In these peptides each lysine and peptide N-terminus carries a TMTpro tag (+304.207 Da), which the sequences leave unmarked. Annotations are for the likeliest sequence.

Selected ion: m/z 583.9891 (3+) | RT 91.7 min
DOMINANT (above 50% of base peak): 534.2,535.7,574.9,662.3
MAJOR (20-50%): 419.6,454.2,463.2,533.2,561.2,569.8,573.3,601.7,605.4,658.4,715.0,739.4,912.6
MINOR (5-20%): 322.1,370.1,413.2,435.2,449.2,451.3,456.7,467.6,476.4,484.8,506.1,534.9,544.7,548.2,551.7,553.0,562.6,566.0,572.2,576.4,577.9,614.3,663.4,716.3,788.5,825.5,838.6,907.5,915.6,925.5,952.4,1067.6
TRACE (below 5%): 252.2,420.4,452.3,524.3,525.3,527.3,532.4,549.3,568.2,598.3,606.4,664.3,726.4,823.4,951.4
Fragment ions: 322.1 y2 +M(+15.99)R; 435.2 y3 +L; 548.2 y4 +L; 605.4 y5 +G; 662.3 y6 +G; 825.5 y7 +Y; 413.2 y7 2+; 456.7 y8 2+ +S; 576.4 b3 +LSA; 739.4 b4 +Y; 838.6 b5 +V; 925.5 b6 +S; 463.2 b6 2+; 573.3 b8 2+ +YG; 601.7 b9 2+ +G; 715.0 b11 2+ +LL; 788.5 b12 2+ +M(+15.99); 614.3 y11-H2O 2+; 907.5 b6-H2O; 535.7 b7-H2O 2+; 549.3 y4 13C; 606.4 y5 13C; 663.4 y6 13C
Hits:
1) LSAYVSYGGLLM(+15.99)R, very high
Modifications: oxidation on M12; Molecular formula: C73[13C]7H129N17[15N]2O22S; Calculated mass: 1748.9456 Da; Intensity explained: 45%; Cleavages seen: 10 of 12; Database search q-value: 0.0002; Protein match: DNA-directed RNA polymerases I, II, and III subunit RPABC3 (Polr2h, Q923G2); Neutral mass: 1748.945 Da; Residues the ladder does not order: L1-A3

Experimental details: The material is from Mus musculus. The peptides result from digestion with trypsin. MS/MS on Orbitrap Fusion Lumos, fragmentation by CID. Fragment tolerance: 0.5 m/z.